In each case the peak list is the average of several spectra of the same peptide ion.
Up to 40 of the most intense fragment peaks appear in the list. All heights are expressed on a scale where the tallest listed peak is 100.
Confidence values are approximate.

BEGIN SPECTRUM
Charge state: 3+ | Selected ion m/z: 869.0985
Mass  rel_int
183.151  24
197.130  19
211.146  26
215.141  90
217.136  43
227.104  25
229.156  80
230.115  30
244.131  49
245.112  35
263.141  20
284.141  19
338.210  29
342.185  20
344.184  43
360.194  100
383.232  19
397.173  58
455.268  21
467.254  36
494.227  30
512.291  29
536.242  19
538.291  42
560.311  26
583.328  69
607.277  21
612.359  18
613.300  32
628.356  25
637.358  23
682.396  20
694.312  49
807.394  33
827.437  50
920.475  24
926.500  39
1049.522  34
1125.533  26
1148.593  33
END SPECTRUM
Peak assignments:
536.242  y(4)
607.277  y(5) +A
694.312  y(6) +S
807.394  y(7) +I
920.475  y(8) +L
1049.522  y(9) +E
1148.593  y(10) +V
338.210  b(3) +Q[Gln->pyro-Glu]II
467.254  b(4) +E
538.291  b(5) +A
637.358  b(6) +V
1125.533  y(21)-H2O(2+)
197.130  a(2)
Proposed peptide: Q[Gln->pyro-Glu]IIEAVAAM[Oxidation]SVMDVVELISAMEEK
Posterior probability: 50%
Other candidates: Q[Gln->pyro-Glu]IIEAVAAMSVM[Oxidation]DVVELISAMEEK 45%
Localization is not certain.
Protein match: Large ribosomal subunit protein bL12 (rplL, P0A7K2); Location: 7-30

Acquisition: The sample is from Escherichia coli. Fragmentation = HCD.